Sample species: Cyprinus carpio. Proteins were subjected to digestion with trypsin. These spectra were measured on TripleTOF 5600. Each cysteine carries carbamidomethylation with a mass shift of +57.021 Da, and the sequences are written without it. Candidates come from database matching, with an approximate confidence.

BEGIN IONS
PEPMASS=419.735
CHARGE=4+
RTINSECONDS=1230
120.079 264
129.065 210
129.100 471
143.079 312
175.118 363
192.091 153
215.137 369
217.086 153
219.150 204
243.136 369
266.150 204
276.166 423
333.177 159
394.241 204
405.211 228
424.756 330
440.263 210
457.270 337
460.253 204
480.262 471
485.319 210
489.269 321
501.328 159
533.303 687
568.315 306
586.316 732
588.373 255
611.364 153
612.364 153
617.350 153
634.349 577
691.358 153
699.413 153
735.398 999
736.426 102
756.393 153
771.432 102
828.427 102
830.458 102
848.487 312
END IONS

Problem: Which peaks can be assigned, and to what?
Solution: 175.118 = y1 | 276.166 = y2 | 405.211 = y3 | 533.303 = y4 | 634.349 = y5 | 735.398 = y6 | 848.487 = y7 | 489.269 = y8^2+ | 457.270 = b4 | 586.316 = b5 | 699.413 = b6 | 830.458 = y7-H2O | 480.262 = y8-H2O^2+ | 568.315 = b5-H2O | 215.137 = internal IT

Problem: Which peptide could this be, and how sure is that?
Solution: KLQSEIEITTKETR
Certainty: 99%
Alternatives: nothing close

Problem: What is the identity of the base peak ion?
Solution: The peak at m/z 735.398 comes from y6, that is, the last 6 residues (TTKETR), charge 1+.

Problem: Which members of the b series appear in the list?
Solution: b4, b5 and b6.